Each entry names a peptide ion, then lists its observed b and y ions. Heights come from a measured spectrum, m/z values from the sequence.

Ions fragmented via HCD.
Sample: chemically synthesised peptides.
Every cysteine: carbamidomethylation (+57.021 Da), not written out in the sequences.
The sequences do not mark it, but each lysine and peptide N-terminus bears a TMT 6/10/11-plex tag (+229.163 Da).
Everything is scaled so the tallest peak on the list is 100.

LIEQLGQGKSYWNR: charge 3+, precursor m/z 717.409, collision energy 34
175.119 62 y1
289.162 12 y2
343.254 83 b1
456.338 41 b2
475.241 12 y3
541.801 5 y6^2+
570.312 16 y7^2+
585.381 54 b3
634.341 13 y8^2+
638.305 8 y4
662.852 37 y9^2+
713.440 100 b4
719.394 25 y10^2+
725.337 18 y5
756.961 25 b10^2+
783.423 33 y11^2+
826.524 20 b5
838.493 33 b11^2+
847.944 43 y12^2+
883.545 13 b6
904.486 63 y13^2+
931.532 13 b12^2+
988.554 50 b13^2+
1011.604 8 b7
1139.616 7 y7
1324.696 5 y9

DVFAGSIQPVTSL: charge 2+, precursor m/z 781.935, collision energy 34
132.102 4 y1
219.134 14 y2
320.182 17 y3
345.197 16 b1
444.266 19 b2
516.303 37 y5
591.334 25 b3
662.371 25 b4
719.393 24 b5
806.425 81 b6
901.499 23 y9
919.509 41 b7
1047.567 100 b8

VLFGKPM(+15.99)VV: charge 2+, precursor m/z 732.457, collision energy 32
329.239 99 b1
442.323 69 b2
461.243 32 y4
502.339 100 b5^2+
550.865 5 b6^2+
568.341 4 y8^2+
589.391 38 b3
624.383 36 b7^2+
646.413 12 b4
673.917 60 b8^2+
818.501 5 y5
875.522 19 y6
1003.670 27 b5
1022.591 25 y7
1135.675 32 y8

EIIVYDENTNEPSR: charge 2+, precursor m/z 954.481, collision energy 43
175.119 17 y1
262.151 1 y2
359.213 100 b1
472.297 42 b2
488.246 3 y4
585.381 27 b3
602.289 3 y5
684.449 12 b4
703.337 2 y6
817.380 4 y7
847.513 2 b5
946.422 8 y8
962.540 4 b6
1061.449 1 y9
1224.513 1 y10
1323.581 1 y11

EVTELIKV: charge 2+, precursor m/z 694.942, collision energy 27
359.213 29 b1
458.281 25 b2
475.344 29 y2
559.329 11 b3
588.428 18 y3
636.402 100 b7^2+
688.371 22 b4
701.512 15 y4
801.456 18 b5
830.555 9 y5
914.540 18 b6
931.603 19 y6
1030.671 18 y7

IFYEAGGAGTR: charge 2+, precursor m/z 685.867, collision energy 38
175.119 60 y1
276.167 4 y2
333.188 7 y3
343.254 100 b1
404.225 7 y4
461.247 7 y5
490.323 50 b2
518.268 17 y6
589.305 76 y7
653.386 28 b3
718.348 22 y8
782.429 48 b4
853.466 17 b5
881.411 34 y9
910.487 11 b6
967.509 25 b7
1028.480 72 y10
1038.546 7 b8
1095.567 6 b9

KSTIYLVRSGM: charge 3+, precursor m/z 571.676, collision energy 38
150.058 23 y1
207.080 14 y2
294.112 6 y3
294.218 18 b1^2+
337.734 17 b2^2+
388.258 58 b3^2+
444.800 52 b4^2+
450.213 7 y4
526.331 100 b5^2+
549.281 12 y5
582.873 74 b6^2+
587.428 4 b1
632.407 21 b7^2+
662.365 13 y6
775.508 3 b3
825.429 26 y7
888.592 3 b4
938.513 10 y8
1039.560 5 y9
1051.655 3 b5
1126.593 12 y10
1164.739 2 b6